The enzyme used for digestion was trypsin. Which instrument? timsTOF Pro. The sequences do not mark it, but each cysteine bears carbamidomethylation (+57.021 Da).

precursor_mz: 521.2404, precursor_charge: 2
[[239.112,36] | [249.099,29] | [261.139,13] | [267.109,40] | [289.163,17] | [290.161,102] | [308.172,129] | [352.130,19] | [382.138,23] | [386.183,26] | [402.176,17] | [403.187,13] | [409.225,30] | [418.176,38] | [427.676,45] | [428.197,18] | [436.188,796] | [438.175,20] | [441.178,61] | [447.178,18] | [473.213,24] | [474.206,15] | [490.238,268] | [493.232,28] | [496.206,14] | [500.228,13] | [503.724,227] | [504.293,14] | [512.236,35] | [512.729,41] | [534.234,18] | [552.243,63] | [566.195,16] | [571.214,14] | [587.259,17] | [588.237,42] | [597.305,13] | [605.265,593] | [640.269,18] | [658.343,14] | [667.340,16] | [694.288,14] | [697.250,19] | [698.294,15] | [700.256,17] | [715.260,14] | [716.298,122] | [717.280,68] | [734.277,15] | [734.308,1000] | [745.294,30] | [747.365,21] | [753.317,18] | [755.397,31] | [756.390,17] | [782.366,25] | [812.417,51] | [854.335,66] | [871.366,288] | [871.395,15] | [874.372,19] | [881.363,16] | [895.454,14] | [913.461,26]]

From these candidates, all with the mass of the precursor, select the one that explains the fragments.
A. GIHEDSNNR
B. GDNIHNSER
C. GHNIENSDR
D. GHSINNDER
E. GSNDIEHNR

A
Matched b and y ions by option: 9 for A, 0 for B, 0 for C, 0 for D and 2 for E.

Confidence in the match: almost certain
Annotated peaks:
- y2, 289.163
- y4, 490.238
- y5, 605.265
- y6, 734.308
- y7, 871.366
- y7++, 436.188
- b3, 308.172
- b5, 552.243
- b7, 753.317
- y3-NH3, 386.183
- y4-NH3, 473.213
- y5-H2O, 587.259
- y5-NH3, 588.237
- y6-H2O, 716.298
- y6-NH3, 717.280
- y7-NH3, 854.335
- y7-NH3++, 427.676
- b3-H2O, 290.161
- b5-H2O, 534.234
- prec-H2O++, 512.236
- prec-NH3++, 512.729
- internal-HE-H2O, 249.099
- internal-HE, 267.109
- internal-HED, 382.138